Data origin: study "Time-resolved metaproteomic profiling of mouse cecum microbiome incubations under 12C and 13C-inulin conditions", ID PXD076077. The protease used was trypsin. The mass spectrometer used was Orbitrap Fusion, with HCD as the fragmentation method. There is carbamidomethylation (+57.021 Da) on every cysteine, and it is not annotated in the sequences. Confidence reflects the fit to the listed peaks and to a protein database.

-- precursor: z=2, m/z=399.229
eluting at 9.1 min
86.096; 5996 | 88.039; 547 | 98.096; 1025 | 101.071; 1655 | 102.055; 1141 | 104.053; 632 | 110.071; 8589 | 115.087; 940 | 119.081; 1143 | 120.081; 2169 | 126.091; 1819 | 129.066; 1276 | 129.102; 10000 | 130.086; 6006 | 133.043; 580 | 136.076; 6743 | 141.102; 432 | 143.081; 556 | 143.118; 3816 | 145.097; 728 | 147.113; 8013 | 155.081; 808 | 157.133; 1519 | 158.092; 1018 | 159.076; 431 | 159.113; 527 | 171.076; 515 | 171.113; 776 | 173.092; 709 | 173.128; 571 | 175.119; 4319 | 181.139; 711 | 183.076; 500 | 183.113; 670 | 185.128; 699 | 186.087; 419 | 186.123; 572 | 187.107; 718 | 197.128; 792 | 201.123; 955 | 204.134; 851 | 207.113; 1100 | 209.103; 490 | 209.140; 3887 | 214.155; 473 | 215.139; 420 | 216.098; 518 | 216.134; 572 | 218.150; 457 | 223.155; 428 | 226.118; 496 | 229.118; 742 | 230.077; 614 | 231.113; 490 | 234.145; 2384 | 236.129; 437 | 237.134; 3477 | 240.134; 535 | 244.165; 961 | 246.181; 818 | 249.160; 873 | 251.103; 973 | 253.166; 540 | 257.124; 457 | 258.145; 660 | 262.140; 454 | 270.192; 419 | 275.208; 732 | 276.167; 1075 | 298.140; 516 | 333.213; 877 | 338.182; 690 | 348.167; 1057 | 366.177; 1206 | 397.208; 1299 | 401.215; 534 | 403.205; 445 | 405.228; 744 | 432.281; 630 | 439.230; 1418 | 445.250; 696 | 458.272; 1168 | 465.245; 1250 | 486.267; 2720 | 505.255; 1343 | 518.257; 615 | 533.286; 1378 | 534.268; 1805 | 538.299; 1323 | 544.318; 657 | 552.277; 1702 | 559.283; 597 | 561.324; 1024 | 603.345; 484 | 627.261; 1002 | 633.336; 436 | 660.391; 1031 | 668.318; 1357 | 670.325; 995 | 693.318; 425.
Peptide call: HVEVSVK 0.99
Monoisotopic mass: 796.4443 Da
Explained intensity: 39%
Cleavages seen: 6 of 6
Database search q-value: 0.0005
Neutral mass: 796.443 Da
Order not shown by the fragments: none
Peak assignments:
129.102  y1-H2O
110.071  imm. H
147.113  y1
130.086  y1-NH3
209.140  a2
237.134  b2
534.268  b5-H2O
552.277  b5
465.245  b4
366.177  b3
102.055  imm. E
348.167  b3-H2O
660.391  y6
561.324  y5
333.213  y3
246.181  y2
338.182  a3
432.281  y4
633.336  b6-H2O